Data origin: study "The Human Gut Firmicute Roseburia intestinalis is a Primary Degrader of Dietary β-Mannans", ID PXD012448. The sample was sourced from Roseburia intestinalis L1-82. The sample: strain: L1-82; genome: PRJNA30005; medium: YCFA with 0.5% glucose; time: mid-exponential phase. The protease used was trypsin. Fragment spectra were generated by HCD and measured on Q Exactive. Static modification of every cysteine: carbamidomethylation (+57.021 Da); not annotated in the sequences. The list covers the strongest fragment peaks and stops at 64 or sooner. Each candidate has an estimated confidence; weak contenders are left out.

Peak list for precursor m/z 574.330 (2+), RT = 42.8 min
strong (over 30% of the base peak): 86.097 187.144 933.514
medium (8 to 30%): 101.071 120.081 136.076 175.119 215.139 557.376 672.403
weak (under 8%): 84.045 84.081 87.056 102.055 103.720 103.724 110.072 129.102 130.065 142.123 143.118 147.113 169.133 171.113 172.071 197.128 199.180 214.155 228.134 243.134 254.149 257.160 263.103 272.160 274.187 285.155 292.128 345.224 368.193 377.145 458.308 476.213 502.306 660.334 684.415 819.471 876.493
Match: TLGGFDVLAVR 99%
Modifications: none; Molecular formula: C52H86N14O15; Theoretical neutral mass: 1146.6397 Da; Explained intensity: 80%; Cleavages seen: 9 of 10; Protein match: Phosphoglucomutase (pgcA_1, C7G6G9); Location: 488-498; Precursor neutral mass: 1146.645 Da; Stretches of unproven order: T1-L2
Assignments:
imm L/I: 86.097
imm F: 120.081
int(LG-CO): 143.118
int(LG): 171.113
y1: 175.119
a2: 187.144
b2-H2O: 197.128
b2: 215.139
int(LGG): 228.134
b3-H2O: 254.149
y2-NH3: 257.160
int(FD): 263.103
b3: 272.160
y2: 274.187
y3: 345.224
int(GGFD): 377.145
y4: 458.308
y5: 557.376
y6: 672.403
y7: 819.471
y8: 876.493
y9: 933.514